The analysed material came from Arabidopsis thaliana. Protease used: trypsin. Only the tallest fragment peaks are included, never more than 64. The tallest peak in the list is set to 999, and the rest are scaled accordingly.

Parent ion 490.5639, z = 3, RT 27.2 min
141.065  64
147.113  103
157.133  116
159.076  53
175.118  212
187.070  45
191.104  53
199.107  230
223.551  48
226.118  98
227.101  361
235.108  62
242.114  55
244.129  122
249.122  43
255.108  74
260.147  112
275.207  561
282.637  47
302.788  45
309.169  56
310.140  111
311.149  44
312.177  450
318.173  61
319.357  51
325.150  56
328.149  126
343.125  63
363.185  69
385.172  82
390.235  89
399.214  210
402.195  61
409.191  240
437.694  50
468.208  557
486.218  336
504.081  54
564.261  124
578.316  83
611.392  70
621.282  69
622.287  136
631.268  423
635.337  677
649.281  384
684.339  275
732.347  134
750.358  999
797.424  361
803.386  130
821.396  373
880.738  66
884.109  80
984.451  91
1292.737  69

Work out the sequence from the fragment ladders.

In neutral form, the 3+ precursor at m/z 490.5639 has a mass of 1468.670 Da.

y ladder as read from the C-terminus, with water plus a proton (19.018) as the base:
y1 147.113: +128.095 = K
y2 275.207: +128.094 = K
y3 390.235: +115.028 = D
y5 578.316: +188.081 = a gap that may be G + M, or S + T (this step gives no order)
y6 635.337: +57.021 = G
y7 750.358: +115.021 = D
y8 821.396: +71.038 = A
y9 984.451: +163.055 = Y
Going from the last y ion to the whole peptide (MH+): 485.23 = residues left unassigned

b-ion ladder, read starting at the N-terminus, from a single proton (1.007):
b2 227.101: +226.094 = a gap that may be E + P (this step gives no order)
b3 328.149: +101.048 = T
b4 385.172: +57.023 = G
b5 486.218: +101.046 = T
b6 649.281: +163.063 = Y

Reading, N- to C-terminus: <gap 226.094>TGTYADG<gap 188.081>DKK (unresolved stretches are given as masses).

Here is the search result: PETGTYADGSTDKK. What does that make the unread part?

Gap 226.094 -> PE (226.095)
Gap 188.081 -> ST (188.080)
Peptide mass: 1468.668 Da (calculated).

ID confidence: very high
Ions assigned: 141.065 internal TG-H2O, 147.113 y1, 159.076 internal TG, 187.070 internal AD, 199.107 a2, 227.101 b2, 235.108 internal YA, 244.129 internal DK, 275.207 y2, 309.169 y6-H2O(2+), 310.140 b3-H2O, 318.173 y6(2+), 328.149 b3, 385.172 b4, 390.235 y3, 402.195 y8-H2O(2+), 468.208 b5-H2O, 486.218 b5, 578.316 y5, 621.282 a6, 622.287 y12(2+), 631.268 b6-H2O, 635.337 y6, 649.281 b6, 732.347 y7-H2O, 750.358 y7, 803.386 y8-H2O, 821.396 y8, 984.451 y9